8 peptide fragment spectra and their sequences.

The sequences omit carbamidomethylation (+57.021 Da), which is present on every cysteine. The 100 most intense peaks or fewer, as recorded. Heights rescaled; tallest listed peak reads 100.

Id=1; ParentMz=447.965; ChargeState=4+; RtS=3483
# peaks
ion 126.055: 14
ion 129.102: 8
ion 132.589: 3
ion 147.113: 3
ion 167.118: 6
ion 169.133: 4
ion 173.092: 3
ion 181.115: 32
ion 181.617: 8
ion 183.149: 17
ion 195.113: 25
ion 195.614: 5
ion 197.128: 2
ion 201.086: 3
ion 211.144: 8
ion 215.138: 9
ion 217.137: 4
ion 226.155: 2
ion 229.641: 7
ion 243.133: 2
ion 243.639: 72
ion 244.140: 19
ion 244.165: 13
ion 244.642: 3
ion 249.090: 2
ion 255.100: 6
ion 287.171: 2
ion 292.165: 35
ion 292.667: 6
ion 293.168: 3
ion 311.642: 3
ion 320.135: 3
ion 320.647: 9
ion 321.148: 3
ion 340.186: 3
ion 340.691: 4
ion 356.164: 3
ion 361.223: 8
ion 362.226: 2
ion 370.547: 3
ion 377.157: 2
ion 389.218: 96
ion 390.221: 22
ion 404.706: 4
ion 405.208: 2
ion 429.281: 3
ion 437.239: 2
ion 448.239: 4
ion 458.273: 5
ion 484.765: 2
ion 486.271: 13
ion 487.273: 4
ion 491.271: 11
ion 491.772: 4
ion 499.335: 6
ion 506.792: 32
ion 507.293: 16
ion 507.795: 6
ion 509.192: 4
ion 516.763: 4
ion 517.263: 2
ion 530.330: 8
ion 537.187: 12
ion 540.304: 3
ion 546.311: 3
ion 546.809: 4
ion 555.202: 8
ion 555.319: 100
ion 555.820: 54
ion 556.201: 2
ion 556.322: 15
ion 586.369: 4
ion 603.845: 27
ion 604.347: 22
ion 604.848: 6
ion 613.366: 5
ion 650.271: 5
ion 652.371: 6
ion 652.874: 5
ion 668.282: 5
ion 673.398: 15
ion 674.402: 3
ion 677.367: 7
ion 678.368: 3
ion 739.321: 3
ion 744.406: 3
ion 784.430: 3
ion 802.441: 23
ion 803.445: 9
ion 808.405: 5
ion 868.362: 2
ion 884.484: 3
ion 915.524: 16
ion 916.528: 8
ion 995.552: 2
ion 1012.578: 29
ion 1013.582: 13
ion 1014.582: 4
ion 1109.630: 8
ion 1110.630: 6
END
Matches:
1. EAHGCLAELMM[Oxidation]TGKPK (confidence 90%)
Backbone bonds with an ion: 11 of 15
Matched peaks:
244.165 y2
537.187 b5-H2O
530.330 y5
129.102 y1-H2O
555.202 b5
677.367 y6
808.405 y7
613.366 y6-CH4SO
668.282 b6
650.271 b6-H2O
404.706 y7++
516.763 y9-H2O++
147.113 y1
201.086 b2
429.281 y4
739.321 b7
173.092 a2
320.135 b3-H2O
678.368 y6 iso1
744.406 y7-CH4SO
868.362 b8
556.201 b5 iso1
517.263 y9-H2O++ iso1
226.155 y2-H2O
377.157 b4-H2O
405.208 y7++ iso1

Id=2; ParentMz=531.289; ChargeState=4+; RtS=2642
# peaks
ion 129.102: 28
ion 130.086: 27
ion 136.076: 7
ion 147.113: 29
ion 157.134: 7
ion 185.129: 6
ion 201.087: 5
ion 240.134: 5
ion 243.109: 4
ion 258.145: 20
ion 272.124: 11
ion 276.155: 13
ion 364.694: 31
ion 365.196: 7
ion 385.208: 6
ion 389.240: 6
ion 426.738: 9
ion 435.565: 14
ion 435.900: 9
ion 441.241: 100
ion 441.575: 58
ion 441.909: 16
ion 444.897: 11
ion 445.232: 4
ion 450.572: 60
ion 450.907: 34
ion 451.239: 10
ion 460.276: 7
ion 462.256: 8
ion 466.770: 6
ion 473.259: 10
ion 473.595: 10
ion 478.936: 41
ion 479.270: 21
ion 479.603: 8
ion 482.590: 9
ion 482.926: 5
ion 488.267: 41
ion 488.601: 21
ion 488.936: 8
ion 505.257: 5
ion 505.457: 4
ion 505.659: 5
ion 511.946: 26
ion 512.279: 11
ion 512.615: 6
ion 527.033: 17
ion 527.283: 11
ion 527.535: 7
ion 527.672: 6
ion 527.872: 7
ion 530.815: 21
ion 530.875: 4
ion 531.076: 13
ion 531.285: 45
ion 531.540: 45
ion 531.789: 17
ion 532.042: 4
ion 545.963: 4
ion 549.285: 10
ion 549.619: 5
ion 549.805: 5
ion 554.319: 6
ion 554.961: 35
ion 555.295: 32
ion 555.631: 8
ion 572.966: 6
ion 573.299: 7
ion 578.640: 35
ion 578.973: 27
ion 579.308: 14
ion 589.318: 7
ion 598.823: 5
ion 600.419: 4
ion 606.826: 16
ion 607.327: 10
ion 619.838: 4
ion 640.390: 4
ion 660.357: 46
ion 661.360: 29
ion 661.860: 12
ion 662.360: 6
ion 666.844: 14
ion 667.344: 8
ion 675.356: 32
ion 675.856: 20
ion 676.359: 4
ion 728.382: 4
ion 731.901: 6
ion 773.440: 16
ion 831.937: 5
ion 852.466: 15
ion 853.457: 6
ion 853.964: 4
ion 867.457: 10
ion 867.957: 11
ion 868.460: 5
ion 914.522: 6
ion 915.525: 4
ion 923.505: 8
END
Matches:
1. VRSRNDKLENHLAEAIEK (confidence 99%)
Backbone bonds with an ion: 10 of 17
Matched peaks:
450.572 b11+++
660.357 y6
488.267 b12+++
554.961 b14+++
578.640 b15+++
450.907 b11+++ iso1
555.295 b14+++ iso1
675.356 b11++
364.694 b6++
661.360 y6 iso1
147.113 y1
129.102 y1-H2O
130.086 y1-NH3
578.973 b15+++ iso1
511.946 b13+++
488.601 b12+++ iso1
258.145 y2-H2O
675.856 b11++ iso1
527.033 precursor-NH3++++
606.826 b10++
773.440 y7
666.844 b11-NH3++
579.308 b15+++ iso2
276.155 y2
512.279 b13+++ iso1
527.283 precursor-NH3++++ iso1
272.124 internal-AEA
867.957 b15++ iso1
867.457 b15++
451.239 b11+++ iso2
607.327 b10++ iso1
488.936 b12+++ iso2
555.631 b14+++ iso2
667.344 b11-NH3++ iso1
365.196 internal-NHL
589.318 y5
527.535 precursor-NH3++++ iso2
157.134 internal-LA-CO
460.276 y4
385.208 internal-LAEA
185.129 internal-LA
731.901 b12++
389.240 y3
662.360 y6 iso2
512.615 b13+++ iso2
831.937 b14++
201.087 internal-AE
549.805 b9++
868.460 b15++ iso2
676.359 b11++ iso2
728.382 b6

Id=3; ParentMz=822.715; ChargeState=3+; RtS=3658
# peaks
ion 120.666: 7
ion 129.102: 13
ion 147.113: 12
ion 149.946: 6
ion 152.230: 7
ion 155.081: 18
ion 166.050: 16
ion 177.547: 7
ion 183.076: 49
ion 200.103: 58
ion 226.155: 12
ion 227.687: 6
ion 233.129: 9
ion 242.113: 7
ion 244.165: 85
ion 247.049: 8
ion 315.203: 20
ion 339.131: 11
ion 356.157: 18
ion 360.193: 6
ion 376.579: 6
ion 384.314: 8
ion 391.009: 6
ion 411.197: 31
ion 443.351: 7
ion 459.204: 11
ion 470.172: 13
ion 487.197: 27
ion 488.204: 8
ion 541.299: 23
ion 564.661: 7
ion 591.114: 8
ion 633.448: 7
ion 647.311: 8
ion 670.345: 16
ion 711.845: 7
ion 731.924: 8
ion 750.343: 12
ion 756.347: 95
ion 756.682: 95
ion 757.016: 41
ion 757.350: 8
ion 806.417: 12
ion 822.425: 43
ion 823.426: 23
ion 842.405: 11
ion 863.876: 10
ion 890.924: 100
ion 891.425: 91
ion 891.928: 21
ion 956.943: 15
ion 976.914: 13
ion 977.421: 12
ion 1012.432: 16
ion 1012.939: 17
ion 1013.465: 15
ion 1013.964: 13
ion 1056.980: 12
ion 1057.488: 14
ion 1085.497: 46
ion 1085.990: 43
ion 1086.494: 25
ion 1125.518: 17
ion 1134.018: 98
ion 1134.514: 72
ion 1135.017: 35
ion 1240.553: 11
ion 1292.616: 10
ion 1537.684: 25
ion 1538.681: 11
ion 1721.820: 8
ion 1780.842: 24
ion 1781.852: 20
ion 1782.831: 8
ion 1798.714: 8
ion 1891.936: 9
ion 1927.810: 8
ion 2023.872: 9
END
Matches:
1. AQPGSNMPYVEYTRSDEPEAPK (confidence 99%)
Backbone bonds with an ion: 12 of 21
Matched peaks:
890.924 y15++
1134.018 y20++
756.682 y20+++ iso1
756.347 y20+++
891.425 y15++ iso1
244.165 y2
1134.514 y20++ iso1
200.103 b2
183.076 b2-NH3
1085.497 y19++
1085.990 y19++ iso1
757.016 y20+++ iso2
1135.017 y20++ iso2
487.197 internal-PGSNM
1086.494 y19++ iso2
1780.842 y15
541.299 y5
891.928 y15++ iso2
315.203 y3
1781.852 y15 iso1
356.157 internal-PGSN
155.081 internal-PG
670.345 y6
1013.465 y17++
1057.488 y18++ iso1
129.102 y1-H2O
1013.964 y17++ iso1
226.155 y2-H2O
147.113 y1
1056.980 y18++
842.405 y14++
1292.616 y11
488.204 internal-PGSNM iso1
757.350 y20+++ iso3
242.113 internal-PGS
360.193 internal-PYV

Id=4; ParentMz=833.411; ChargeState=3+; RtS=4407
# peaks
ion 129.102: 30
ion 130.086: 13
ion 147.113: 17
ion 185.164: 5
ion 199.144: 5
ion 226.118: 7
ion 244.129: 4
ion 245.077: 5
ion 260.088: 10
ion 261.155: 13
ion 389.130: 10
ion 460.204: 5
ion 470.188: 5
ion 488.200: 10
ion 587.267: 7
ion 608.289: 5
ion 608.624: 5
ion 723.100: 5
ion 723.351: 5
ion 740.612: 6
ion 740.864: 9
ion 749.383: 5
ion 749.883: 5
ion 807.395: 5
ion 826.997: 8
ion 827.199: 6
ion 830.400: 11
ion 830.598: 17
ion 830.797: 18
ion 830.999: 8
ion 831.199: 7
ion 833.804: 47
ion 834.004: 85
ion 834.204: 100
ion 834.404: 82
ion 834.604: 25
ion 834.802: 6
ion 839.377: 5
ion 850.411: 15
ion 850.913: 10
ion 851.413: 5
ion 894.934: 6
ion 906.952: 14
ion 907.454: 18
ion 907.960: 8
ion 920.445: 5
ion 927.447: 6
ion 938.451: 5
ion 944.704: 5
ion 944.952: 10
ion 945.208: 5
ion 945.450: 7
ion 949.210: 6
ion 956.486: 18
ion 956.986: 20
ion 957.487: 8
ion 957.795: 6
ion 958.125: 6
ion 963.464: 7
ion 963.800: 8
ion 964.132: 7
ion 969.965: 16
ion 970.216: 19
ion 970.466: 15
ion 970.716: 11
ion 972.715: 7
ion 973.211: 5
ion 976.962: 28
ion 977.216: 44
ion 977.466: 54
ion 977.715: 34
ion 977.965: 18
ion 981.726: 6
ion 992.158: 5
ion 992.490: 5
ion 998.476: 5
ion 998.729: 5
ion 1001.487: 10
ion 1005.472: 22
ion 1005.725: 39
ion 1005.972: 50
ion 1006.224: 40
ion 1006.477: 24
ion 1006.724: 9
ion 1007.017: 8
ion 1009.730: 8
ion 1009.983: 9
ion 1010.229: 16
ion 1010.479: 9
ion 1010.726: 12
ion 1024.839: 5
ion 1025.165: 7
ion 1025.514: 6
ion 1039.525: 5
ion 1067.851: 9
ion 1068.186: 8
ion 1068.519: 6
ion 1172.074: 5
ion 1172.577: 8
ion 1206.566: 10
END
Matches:
1. SGDEVVVISDSSTSSSRPSVEFVK (confidence 90%)
Backbone bonds with an ion: 8 of 23
Matched peaks:
129.102 y1-H2O
956.986 y18++ iso1
956.486 y18++
907.454 y17++ iso1
147.113 y1
850.411 y16++
906.952 y17++
130.086 y1-NH3
389.130 b4
850.913 y16++ iso1
260.088 b3
488.200 b5
1001.487 b10
740.864 y14-NH3++
907.960 y17++ iso2
957.487 y18++ iso2
587.267 b6
470.188 b5-H2O
851.413 y16++ iso2
749.883 y14++ iso1
749.383 y14++
460.204 a5

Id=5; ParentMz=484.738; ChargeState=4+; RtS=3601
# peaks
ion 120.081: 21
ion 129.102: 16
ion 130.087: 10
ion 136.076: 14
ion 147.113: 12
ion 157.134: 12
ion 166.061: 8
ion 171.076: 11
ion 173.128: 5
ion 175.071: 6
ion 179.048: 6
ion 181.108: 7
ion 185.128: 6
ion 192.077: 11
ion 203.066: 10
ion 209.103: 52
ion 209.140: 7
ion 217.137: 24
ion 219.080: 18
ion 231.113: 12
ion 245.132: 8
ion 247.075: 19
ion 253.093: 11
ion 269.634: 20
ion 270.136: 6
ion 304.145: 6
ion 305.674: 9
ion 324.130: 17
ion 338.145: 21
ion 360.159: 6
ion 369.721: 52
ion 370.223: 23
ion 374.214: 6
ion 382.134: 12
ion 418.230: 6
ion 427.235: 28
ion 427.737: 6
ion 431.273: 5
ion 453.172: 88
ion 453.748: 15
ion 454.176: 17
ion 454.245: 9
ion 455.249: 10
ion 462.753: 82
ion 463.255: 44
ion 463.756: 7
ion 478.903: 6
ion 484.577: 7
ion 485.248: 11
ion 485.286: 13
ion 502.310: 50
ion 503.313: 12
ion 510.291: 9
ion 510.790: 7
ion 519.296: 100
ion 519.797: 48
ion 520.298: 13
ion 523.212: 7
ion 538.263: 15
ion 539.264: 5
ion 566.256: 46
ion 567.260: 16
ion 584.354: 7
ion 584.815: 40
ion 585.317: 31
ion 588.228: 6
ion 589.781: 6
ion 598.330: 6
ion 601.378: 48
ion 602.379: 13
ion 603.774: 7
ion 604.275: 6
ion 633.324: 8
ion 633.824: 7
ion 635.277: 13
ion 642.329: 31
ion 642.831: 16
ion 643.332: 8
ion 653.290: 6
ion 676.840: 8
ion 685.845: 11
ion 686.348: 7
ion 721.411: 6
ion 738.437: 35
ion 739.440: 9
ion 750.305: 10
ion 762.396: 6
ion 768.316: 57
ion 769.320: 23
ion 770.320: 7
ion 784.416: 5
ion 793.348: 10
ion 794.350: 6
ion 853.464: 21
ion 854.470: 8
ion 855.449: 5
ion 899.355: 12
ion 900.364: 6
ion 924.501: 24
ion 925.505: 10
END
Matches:
1. AHEDLSDMLADHVARQK (confidence 99%)
Backbone bonds with an ion: 14 of 16
Matched peaks:
519.296 y9++
453.172 b4
462.753 y8++
768.316 b7
369.721 y6++
209.103 b2
502.310 y4
519.797 y9++ iso1
601.378 y5
566.256 b5
463.255 y8++ iso1
584.815 y10++
738.437 y6
585.317 y10++ iso1
642.329 y11++
427.235 y7++
217.137 internal-ML-CO
924.501 y8
370.223 y6++ iso1
769.320 b7 iso1
338.145 b3
853.464 y7
247.075 internal-DM
219.080 internal-DM-CO
324.130 internal-ADH
454.176 b4 iso1
642.831 y11++ iso1
129.102 y1-H2O
567.260 b5 iso1
538.263 a5
453.748 y8-H2O++
520.298 y9++ iso2
635.277 b6-H2O
602.379 y5 iso1
147.113 y1
503.313 y4 iso1
899.355 b8
382.134 internal-HED
157.134 internal-LA-CO
253.093 internal-DH
685.845 y12++
203.066 internal-SD
750.305 b7-H2O
130.087 y1-NH3
925.505 y8 iso1
739.440 y6 iso1
510.291 y9-H2O++
454.245 y8-H2O++ iso1
633.324 y11-H2O++
643.332 y11++ iso2
245.132 internal-ML
676.840 y12-H2O++
854.470 y7 iso1
584.354 y5-NH3
181.108 a2
463.756 y8++ iso2
510.790 y9-H2O++ iso1
686.348 y12++ iso1
633.824 y11-H2O++ iso1
770.320 b7 iso2
653.290 b6
175.071 internal-SD-CO
185.128 internal-LA
721.411 y6-NH3
418.230 y7-H2O++
900.364 b8 iso1
427.737 y7++ iso1
360.159 internal-DML
431.273 y3
539.264 a5 iso1

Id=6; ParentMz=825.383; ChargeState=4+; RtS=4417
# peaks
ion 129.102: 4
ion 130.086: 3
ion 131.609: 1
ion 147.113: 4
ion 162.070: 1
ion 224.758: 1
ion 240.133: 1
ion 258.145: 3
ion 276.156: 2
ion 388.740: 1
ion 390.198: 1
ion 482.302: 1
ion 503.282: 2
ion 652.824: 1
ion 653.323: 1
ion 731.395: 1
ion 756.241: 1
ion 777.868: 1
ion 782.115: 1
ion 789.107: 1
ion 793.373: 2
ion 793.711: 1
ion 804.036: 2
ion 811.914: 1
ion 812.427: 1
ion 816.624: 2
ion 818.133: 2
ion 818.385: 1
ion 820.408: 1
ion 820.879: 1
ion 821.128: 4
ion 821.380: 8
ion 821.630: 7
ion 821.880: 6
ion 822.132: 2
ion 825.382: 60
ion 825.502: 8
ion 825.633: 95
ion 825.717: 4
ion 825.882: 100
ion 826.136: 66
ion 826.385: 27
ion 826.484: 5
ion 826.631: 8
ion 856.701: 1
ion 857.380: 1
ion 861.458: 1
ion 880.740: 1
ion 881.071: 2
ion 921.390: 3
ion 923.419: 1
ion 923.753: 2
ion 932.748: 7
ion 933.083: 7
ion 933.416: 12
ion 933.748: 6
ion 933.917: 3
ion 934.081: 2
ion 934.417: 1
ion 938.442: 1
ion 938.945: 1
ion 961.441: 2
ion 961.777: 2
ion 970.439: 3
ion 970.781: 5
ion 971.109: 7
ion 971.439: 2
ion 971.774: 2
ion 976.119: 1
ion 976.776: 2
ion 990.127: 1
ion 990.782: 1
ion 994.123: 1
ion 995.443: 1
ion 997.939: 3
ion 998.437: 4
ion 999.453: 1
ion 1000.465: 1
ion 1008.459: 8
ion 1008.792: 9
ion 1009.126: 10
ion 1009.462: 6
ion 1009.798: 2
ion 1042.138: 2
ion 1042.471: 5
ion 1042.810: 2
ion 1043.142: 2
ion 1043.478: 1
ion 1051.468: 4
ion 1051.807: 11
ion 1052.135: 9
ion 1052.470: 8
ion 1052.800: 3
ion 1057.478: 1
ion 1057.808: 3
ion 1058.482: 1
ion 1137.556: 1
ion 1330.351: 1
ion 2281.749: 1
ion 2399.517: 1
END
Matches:
1. SSRESASSEMSQRIEAEEWARCVELNEK (confidence 90%)
Backbone bonds with an ion: 9 of 27
Matched peaks:
825.882 precursor++++ iso2
825.633 precursor++++ iso1
826.136 precursor++++ iso3
825.382 precursor++++
933.416 b24+++ iso2
1051.807 b27+++ iso1
1009.126 b26+++ iso2
1052.135 b27+++ iso2
1008.792 b26+++ iso1
1008.459 b26+++
1052.470 b27+++ iso3
821.380 precursor-NH3++++ iso1
932.748 b24+++
821.630 precursor-NH3++++ iso2
933.083 b24+++ iso1
971.109 b25+++ iso2
821.880 precursor-NH3++++ iso3
1009.462 b26+++ iso3
933.748 b24+++ iso3
970.781 b25+++ iso1
147.113 y1
821.128 precursor-NH3++++
1051.468 b27+++
129.102 y1-H2O
998.437 b18++ iso1
970.439 b25+++
997.939 b18++
921.390 b9
130.086 y1-NH3
258.145 y2-H2O
276.156 y2
971.439 b25+++ iso3
503.282 y4
793.373 y19+++
653.323 y10++ iso1
938.442 y15++
990.127 y25+++
820.879 precursor-H2O++++
652.824 y10++
856.701 b22+++
793.711 y19+++ iso1
938.945 y15++ iso1
731.395 y6
390.198 y3

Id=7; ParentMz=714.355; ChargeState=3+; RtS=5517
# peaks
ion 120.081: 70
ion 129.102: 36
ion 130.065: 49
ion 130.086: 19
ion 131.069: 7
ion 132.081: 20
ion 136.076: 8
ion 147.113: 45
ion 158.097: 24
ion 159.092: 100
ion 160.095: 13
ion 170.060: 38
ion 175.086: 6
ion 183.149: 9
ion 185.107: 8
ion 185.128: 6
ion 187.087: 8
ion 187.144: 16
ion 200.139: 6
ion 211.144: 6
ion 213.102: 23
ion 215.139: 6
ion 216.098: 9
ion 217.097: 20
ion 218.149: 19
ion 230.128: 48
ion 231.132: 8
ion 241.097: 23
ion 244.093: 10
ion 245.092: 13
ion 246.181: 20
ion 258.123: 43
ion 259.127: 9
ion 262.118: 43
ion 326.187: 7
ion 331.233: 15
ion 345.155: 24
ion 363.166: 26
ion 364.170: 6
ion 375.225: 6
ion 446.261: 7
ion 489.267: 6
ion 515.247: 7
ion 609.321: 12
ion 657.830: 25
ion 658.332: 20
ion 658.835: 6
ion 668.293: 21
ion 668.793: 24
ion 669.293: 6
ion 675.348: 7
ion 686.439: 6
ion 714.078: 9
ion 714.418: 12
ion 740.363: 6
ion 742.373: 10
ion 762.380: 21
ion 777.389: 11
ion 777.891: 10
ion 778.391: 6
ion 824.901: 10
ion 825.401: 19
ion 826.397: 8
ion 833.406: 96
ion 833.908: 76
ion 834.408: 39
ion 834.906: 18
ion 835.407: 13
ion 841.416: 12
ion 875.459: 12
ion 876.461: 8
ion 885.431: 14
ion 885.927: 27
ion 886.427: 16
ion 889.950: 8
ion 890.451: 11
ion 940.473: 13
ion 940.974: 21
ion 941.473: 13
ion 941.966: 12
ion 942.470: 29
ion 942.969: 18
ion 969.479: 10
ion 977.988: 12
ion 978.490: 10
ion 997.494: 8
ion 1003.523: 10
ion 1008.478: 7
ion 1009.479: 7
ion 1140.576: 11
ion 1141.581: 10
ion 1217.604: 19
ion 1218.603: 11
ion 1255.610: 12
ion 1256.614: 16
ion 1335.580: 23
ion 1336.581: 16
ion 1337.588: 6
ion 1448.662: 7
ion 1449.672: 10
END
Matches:
1. FNTLPQREWQTMYDLAK (confidence 99%)
Backbone bonds with an ion: 12 of 16
Matched peaks:
159.092 immonium W
833.406 y13++
833.908 y13++ iso1
120.081 immonium F
147.113 y1
262.118 b2
834.408 y13++ iso2
129.102 y1-H2O
363.166 b3
345.155 b3-H2O
940.974 y15++ iso1
130.086 y1-NH3
825.401 internal-PQREWQ
218.149 y2
834.906 y13++ iso3
331.233 y3
941.473 y15++ iso2
160.095 immonium W iso1
940.473 y15++
245.092 b2-NH3
841.416 y7
609.321 y5
890.451 y14++ iso1
824.901 y13-NH3++
969.479 y8
826.397 internal-PQREWQ iso1
889.950 y14++
136.076 immonium Y
997.494 y16++
446.261 y4
740.363 y6
200.139 y2-H2O
364.170 b3 iso1

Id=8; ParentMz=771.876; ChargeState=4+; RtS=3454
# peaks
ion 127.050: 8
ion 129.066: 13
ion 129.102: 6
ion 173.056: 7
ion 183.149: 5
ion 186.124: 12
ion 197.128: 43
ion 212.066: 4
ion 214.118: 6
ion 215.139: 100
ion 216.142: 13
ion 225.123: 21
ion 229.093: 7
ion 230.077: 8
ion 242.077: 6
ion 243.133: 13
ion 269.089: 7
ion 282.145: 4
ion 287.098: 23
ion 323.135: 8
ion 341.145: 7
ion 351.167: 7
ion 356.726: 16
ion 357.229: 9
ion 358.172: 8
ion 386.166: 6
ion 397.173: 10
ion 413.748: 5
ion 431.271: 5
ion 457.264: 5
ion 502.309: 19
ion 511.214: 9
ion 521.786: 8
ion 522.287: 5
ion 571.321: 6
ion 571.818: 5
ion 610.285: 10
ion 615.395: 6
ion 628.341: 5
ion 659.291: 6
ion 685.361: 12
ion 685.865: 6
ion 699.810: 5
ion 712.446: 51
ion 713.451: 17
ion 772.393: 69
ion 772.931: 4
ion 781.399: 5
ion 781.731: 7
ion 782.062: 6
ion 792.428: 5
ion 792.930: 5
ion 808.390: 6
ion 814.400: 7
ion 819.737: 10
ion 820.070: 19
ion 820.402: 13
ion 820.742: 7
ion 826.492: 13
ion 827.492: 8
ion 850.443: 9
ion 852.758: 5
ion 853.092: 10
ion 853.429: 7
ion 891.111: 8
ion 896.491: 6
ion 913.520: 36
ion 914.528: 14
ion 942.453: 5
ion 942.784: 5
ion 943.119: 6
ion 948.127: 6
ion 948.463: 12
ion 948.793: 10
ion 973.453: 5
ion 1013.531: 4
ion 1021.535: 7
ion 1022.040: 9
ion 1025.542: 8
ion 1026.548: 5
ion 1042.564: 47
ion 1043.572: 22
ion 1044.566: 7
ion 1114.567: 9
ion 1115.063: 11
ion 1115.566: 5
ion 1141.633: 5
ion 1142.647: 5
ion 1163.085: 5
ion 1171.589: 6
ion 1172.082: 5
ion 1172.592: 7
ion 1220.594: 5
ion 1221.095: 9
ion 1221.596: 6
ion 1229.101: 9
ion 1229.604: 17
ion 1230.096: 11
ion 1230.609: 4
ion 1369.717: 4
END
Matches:
1. EIGDNVDNGETNKDTLNNVESNPIAQRK (confidence 99%)
Backbone bonds with an ion: 17 of 27
Matched peaks:
215.139 a2
712.446 y6
1042.564 y9
913.520 y8
287.098 internal-GDN
1043.572 y9 iso1
225.123 b2-H2O
820.070 y22+++ iso1
502.309 y4
713.451 y6 iso1
1229.604 y22++ iso1
356.726 y6++
914.528 y8 iso1
243.133 b2
826.492 y7
216.142 a2 iso1
820.402 y22+++ iso2
186.124 internal-NV-CO
948.463 y26+++ iso1
685.361 y12++
1230.096 y22++ iso2
1115.063 y20++ iso1
819.737 y22+++
853.092 y23+++ iso1
397.173 b4-H2O
948.793 y26+++ iso2
610.285 b6-H2O
511.214 b5-H2O
1229.101 y22++
1221.095 y22-NH3++ iso1
1022.040 y18++ iso1
1114.567 y20++
357.229 y6++ iso1
230.077 internal-DN
521.786 y9++
358.172 internal-NKD
827.492 y7 iso1
1025.542 y9-NH3
781.731 y21+++ iso1
1172.592 y21++ iso2
1021.535 y18++
173.056 internal-GD
853.429 y23+++ iso2
820.742 y22+++ iso3
229.093 internal-NN
1044.566 y9 iso2
1221.596 y22-NH3++ iso2
615.395 y5
948.127 y26+++
571.321 y10++
782.062 y21+++ iso2
1171.589 y21++
129.102 y1-H2O
896.491 y8-NH3
685.865 y12++ iso1
214.118 internal-NV
386.166 internal-GDNV
457.264 y8++
1141.633 y10
628.341 y11++
413.748 y7++
792.428 y14++
852.758 y23+++
1163.085 y21-NH3++
431.271 y3
792.930 y14++ iso1
522.287 y9++ iso1
1115.566 y20++ iso2
1026.548 y9-NH3 iso1
1220.594 y22-NH3++
781.399 y21+++
1172.082 y21++ iso1
571.818 y10++ iso1
282.145 b3-H2O
1369.717 y12

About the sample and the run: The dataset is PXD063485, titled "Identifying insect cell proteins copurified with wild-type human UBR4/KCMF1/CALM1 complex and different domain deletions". In terms of species, the sample is from Trichoplusia ni. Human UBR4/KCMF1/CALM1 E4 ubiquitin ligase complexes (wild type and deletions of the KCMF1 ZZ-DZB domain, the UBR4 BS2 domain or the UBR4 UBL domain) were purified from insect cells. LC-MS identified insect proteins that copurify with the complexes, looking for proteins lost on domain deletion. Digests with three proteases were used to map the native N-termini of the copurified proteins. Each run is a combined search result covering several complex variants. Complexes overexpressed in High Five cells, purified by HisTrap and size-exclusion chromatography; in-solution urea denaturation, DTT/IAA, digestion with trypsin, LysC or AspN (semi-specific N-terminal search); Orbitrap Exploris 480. Sample details: strain: High Five cells; material: purified recombinant human UBR4/KCMF1/CALM1 complex with copurified insect proteins; extract: HisTrap affinity and size-exclusion purification. The proteins underwent trypsin digestion. Instrument used: Orbitrap Exploris 480. Fragmentation used: HCD.